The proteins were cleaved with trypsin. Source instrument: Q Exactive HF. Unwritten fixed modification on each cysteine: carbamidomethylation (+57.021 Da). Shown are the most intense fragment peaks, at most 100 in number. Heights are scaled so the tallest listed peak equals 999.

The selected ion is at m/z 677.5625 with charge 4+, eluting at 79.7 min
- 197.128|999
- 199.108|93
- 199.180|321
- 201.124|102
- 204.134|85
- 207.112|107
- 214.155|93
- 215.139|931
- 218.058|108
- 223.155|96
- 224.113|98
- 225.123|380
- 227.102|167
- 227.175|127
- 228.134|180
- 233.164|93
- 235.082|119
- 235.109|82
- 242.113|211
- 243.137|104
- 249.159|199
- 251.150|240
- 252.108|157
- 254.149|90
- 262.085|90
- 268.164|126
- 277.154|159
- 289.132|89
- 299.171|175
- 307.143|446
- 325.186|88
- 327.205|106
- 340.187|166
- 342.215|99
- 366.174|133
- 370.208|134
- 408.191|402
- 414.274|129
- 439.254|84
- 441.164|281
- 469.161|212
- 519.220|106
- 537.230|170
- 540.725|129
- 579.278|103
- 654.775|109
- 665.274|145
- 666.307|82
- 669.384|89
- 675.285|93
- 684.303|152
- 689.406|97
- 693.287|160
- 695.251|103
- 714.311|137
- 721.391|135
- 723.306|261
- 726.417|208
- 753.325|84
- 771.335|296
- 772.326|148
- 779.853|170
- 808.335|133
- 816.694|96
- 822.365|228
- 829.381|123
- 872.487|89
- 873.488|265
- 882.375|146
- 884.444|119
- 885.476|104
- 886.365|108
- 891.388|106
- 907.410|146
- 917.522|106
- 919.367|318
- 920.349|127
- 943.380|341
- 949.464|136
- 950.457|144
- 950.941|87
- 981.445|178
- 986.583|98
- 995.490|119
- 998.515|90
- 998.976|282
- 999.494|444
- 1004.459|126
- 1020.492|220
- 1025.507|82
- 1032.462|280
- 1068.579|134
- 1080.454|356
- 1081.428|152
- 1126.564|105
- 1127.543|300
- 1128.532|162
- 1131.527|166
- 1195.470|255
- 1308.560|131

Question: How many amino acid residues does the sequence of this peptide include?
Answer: Number of residues: 23.

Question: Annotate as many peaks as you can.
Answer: 307.143 = y2+ +CK; 408.191 = y3+ +T; 537.230 = y4+ +E; 684.303 = y5+ +F; 771.335 = y6+ +S; 886.365 = y7+ +D; 943.380 = y8+ +G; 1080.454 = y9+ +H; 540.725 = y9++; 1195.470 = y10+ +D; 1308.560 = y11+ +L; 654.775 = y11++; 723.306 = y12++ +H; 779.853 = y13++ +L; 829.381 = y14++ +V; 950.457 = y16++ +EI; 998.976 = y17++ +P; 666.307 = y17+++; 822.365 = y21+++; 243.137 = b2+ +EL; 808.335 = b7+; 289.132 = y2-H2O+; 519.220 = y4-H2O+; 753.325 = y6-H2O+; 714.311 = y12-H2O++; 225.123 = b2-H2O+; 693.287 = b6-H2O+; 919.367 = b8-H2O+; 920.349 = b8-NH3+; 1032.462 = b9-H2O+; 1131.527 = b10-H2O+; 215.139 = a2+; 199.108 = PE-CO internal; 207.112 = SF-CO internal; 218.058 = GC internal; 223.155 = LH-CO internal; 224.113 = NH-CO internal; 227.102 = PE internal; 235.109 = SF internal; 251.150 = LH internal; 252.108 = NH internal; 262.085 = TC internal; 340.187 = PEI internal; 366.174 = HLD internal; 439.254 = PEIV internal; 469.161 = GCNH internal

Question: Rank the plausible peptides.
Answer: ELGCNHPEIVLHLDHGDSFETCK
Confidence: 0.99
Other possibilities: none in contention